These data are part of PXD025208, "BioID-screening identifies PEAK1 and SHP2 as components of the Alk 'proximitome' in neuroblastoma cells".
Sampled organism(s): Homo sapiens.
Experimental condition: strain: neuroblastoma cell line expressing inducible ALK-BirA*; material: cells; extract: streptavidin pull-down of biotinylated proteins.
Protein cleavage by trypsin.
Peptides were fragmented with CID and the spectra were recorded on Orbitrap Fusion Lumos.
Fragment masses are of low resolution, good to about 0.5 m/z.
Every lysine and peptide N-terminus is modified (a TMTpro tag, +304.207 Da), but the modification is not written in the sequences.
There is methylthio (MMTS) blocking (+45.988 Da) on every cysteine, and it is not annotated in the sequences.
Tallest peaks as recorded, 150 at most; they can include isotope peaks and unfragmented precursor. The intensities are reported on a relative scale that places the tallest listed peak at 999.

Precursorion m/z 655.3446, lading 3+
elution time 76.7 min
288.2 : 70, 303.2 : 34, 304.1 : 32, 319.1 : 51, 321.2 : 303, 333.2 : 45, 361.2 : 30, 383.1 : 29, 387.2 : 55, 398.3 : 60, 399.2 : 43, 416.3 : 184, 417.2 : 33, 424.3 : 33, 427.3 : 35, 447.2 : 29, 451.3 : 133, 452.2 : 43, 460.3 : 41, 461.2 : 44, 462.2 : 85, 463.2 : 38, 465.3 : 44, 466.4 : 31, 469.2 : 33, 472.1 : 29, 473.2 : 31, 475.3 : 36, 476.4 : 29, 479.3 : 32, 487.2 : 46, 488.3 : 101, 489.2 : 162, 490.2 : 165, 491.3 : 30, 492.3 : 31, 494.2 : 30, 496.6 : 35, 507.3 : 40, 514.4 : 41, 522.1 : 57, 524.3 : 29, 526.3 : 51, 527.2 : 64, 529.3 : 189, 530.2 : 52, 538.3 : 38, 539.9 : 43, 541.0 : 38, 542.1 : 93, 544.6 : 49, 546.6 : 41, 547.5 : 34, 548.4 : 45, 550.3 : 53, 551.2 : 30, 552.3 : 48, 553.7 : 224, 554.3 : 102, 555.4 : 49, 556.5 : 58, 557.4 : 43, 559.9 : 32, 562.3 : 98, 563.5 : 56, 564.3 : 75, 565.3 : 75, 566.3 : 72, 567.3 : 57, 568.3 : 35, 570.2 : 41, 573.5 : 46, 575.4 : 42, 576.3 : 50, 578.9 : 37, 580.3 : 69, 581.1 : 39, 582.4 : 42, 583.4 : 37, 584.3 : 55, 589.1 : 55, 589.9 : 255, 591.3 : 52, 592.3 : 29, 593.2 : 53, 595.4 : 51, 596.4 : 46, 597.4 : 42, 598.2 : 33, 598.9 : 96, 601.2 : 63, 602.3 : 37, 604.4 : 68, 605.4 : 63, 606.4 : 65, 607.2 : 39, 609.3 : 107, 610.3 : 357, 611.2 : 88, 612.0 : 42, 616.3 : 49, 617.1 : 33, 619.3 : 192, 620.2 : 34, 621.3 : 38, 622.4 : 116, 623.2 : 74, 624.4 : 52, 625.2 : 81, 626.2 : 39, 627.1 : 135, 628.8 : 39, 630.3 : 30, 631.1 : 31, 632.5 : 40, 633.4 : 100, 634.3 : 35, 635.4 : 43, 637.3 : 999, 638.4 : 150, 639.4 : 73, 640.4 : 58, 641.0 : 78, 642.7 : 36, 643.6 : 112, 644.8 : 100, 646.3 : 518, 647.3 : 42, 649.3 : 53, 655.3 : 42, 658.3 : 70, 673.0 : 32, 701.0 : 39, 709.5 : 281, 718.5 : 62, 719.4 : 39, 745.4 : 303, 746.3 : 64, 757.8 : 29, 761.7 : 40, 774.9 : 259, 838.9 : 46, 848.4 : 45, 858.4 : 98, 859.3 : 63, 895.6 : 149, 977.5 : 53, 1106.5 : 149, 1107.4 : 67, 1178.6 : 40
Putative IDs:
- LGEDEEELSELQLR	fairly confident
Molecular formula: C77[13C]7H139N19[15N]2O32; Calculated monoisotopic mass: 1963.0071 Da; Taxon: Homo sapiens; Precursor neutral mass: 1963.012 Da
Assigned peaks: 288.2 = y2; 416.3 = y3; 529.3 = y4; 658.3 = y5; 745.4 = y6; 858.4 = y7; 475.3 = b2; 604.4 = b3; 848.4 = b5; 977.5 = b6; 1106.5 = b7; 553.7 = b7^2+; 610.3 = b8^2+; 774.9 = b11^2+; 895.6 = b13^2+; 709.5 = b10-18^2+; 417.2 = y3 13C; 530.2 = y4 13C; 746.3 = y6 13C; 859.3 = y7 13C; 1107.4 = b7 13C